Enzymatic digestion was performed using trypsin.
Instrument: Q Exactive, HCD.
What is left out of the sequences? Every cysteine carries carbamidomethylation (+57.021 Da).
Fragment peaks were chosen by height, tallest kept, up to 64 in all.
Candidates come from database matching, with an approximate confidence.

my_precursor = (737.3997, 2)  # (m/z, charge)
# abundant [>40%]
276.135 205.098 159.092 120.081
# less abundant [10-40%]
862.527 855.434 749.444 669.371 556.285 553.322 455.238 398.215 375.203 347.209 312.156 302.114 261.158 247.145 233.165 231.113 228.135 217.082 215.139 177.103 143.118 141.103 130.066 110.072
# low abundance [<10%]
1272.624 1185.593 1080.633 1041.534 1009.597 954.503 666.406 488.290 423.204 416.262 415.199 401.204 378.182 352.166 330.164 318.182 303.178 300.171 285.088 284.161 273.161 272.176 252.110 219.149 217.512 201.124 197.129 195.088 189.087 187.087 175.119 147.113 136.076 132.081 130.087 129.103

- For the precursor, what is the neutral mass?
  Subtract 1.00728 from the m/z and multiply the result by 2: 1472.785 Da.

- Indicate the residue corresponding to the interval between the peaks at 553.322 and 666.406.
  Gap of 113.084 observed, consistent with residue mass 113.084 for leucine or isoleucine (L/I).

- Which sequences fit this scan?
  DTLAFLM[Oxidation]IHLQR
Match confidence: secure, 99%

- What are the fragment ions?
  175.119	y1
303.178	y2
416.262	y3
553.322	y4
666.406	y5
217.082	b2
330.164	b3
401.204	b4
749.444	y6-CH4SO
862.527	y7-CH4SO
1009.597	y8-CH4SO
1080.633	y9-CH4SO
312.156	b3-H2O
189.087	a2
110.072	imm(H)
120.081	imm(F)
Probably mixed in: FGAVFLWDSGSSVGEITGHNK [z=3] - y1 147.113, b2 205.098, y2 261.158, b3 276.135, b4 375.203, y3 398.215, y4 455.238, y5 556.285, y6 669.371, y8 855.434, y9 954.503, y10 1041.534, y12 1185.593, y13 1272.624